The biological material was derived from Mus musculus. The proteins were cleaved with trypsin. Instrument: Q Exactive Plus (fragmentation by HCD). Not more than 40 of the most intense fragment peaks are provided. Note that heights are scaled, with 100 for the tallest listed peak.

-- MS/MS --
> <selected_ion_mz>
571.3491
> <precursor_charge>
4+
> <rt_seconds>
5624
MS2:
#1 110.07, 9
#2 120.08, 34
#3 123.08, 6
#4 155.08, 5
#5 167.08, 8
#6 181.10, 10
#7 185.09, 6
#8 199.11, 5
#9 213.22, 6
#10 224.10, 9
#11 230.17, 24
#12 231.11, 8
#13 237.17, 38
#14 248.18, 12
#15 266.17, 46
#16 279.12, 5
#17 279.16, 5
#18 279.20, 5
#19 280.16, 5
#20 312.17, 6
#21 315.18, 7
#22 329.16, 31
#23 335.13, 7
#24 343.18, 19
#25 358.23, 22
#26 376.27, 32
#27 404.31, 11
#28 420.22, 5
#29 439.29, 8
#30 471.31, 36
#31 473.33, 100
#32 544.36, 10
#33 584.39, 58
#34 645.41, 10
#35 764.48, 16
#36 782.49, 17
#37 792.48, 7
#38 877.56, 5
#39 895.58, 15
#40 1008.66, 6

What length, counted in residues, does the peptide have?
The peptide is 17 residues long.

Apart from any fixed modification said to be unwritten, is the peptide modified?
Yep: a TMT 6/10/11-plex tag on the N-terminus and a TMT 6/10/11-plex tag on K17.

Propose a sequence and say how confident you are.
[TMT6plex]-QLLPTLLQGPSIFTAPK[TMT6plex] - 99%

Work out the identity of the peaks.
376.27 [y1 +K[TMT6plex]], 473.33 [y2 +P], 237.17 [y2 2+], 544.36 [y3 +A], 645.41 [y4 +T], 792.48 [y5 +F], 358.23 [b1 +[TMT6plex]-Q], 471.31 [b2 +L], 584.39 [b3 +L], 782.49 [b5 +PT], 895.58 [b6 +L], 1008.66 [b7 +L], 764.48 [b5-H2O], 877.56 [b6-H2O], 155.08 [int. GP], 167.08 [int. PS-H2O], 181.10 [int. PT-H2O], 185.09 [int. PS], 199.11 [int. PT], 120.08 [F immonium], 230.17 [intact tag]

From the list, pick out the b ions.
b1, b2, b3, b5, b6 and b7.